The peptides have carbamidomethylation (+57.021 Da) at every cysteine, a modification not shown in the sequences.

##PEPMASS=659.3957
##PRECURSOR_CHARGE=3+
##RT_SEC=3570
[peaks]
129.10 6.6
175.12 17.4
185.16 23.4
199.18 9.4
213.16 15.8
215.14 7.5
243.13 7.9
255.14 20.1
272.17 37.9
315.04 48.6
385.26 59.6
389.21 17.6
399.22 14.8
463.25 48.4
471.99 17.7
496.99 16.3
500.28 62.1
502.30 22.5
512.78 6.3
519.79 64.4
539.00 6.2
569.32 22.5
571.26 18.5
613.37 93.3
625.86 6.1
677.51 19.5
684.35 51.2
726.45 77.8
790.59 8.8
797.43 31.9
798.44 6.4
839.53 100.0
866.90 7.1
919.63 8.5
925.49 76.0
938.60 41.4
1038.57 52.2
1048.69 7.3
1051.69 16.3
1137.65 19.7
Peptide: MRPADLLQLVLLLDLPR, probability 0.99
PTMs: none
Molecular formula: C90H158N24O23S
Precursor mass error: +0.0 ppm
Intensity explained: 81%
Bond coverage: 12 of 16
Protein: Thyrotropin receptor (TSHR, P16473)
Location: 1-17
Organism: Homo sapiens
Neutral mass: 1975.165 Da
Order not shown by the fragments: M1-D5
Peak identities: y1 = 175.12, int. LV-28 = 185.16, int. LV = 213.16, y2-17 = 255.14, y2 = 272.17, y3 = 385.26, b7(2+) = 399.22, b8(2+) = 463.25, y4 = 500.28, b9(2+) = 519.79, b10(2+) = 569.32, b5 = 571.26, y5 = 613.37, b11(2+) = 625.86, b6 = 684.35, y6 = 726.45, b7 = 797.43, y7 = 839.53, b8 = 925.49, y8 = 938.60, b9 = 1038.57, y9 = 1051.69, b10 = 1137.65

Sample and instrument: Organism of origin: Homo sapiens. Digestion protease: trypsin. The data were collected using HCD fragmentation.